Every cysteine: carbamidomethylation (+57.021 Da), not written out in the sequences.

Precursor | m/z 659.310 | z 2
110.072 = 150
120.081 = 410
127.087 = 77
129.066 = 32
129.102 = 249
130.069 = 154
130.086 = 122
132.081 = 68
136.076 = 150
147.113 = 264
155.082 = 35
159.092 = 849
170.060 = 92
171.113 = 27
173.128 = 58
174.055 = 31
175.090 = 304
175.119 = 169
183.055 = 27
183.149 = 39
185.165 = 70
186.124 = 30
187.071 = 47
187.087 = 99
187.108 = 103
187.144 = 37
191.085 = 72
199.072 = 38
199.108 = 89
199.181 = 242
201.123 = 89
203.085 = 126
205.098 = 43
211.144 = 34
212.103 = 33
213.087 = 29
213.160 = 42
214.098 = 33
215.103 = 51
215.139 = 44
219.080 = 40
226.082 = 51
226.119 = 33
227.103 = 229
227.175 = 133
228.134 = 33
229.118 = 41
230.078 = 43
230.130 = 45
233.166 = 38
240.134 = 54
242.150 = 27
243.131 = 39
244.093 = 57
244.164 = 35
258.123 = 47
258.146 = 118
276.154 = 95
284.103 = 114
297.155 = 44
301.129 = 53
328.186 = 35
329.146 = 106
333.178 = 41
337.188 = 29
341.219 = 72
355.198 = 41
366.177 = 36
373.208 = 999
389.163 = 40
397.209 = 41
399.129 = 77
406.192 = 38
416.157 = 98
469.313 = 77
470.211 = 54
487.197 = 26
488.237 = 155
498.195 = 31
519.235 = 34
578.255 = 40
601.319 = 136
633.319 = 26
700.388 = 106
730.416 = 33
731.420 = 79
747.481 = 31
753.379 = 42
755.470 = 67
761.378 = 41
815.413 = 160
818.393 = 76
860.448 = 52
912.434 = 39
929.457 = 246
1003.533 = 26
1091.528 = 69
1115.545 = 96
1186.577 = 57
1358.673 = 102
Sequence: MAWNDVLDPEK
Confidence in the match: secure, 99%
Formula: C58H88N14O19S
Calculated monoisotopic mass: 1316.6071 Da
Bond coverage: 10 of 10
Specificity: one end was not made by the enzyme
Fragment assignments:
373.21  y3
159.09  imm(W)
175.09  a2
147.11  y1
129.10  y1-H2O
929.46  y8
227.10  int PE
815.41  y7
488.24  y4
601.32  y5
203.09  b2
130.09  y1-NH3
258.15  y2-H2O
329.15  int NDV
700.39  y6
187.11  int DV-CO
416.16  int WND
1115.55  y9
276.15  y2
199.11  int PE-CO
201.12  int LD-CO
185.17  int VL-CO
1186.58  y10
301.13  int WN
215.10  int DV
258.12  int AW
230.13  int AW-CO
230.08  int ND
213.16  int VL
355.20  y3-H2O
229.12  int LD
389.16  b3
912.43  y8-NH3
328.19  int DVL
213.09  int DP
487.20  int AWND

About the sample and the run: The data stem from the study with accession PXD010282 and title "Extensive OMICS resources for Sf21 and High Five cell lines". Species listed for the study: Spodoptera frugiperda and Trichoplusia ni. Experimental condition: strain: Sf21; material: cells; extract: tryptic peptides, high pH reversed-phase prefractionated; method: MaxQuant Andromeda peak list, HCD FTMS. Protein digestion was performed with trypsin. Where isotope peaks gave a fragment's charge, it was converted to its singly charged m/z.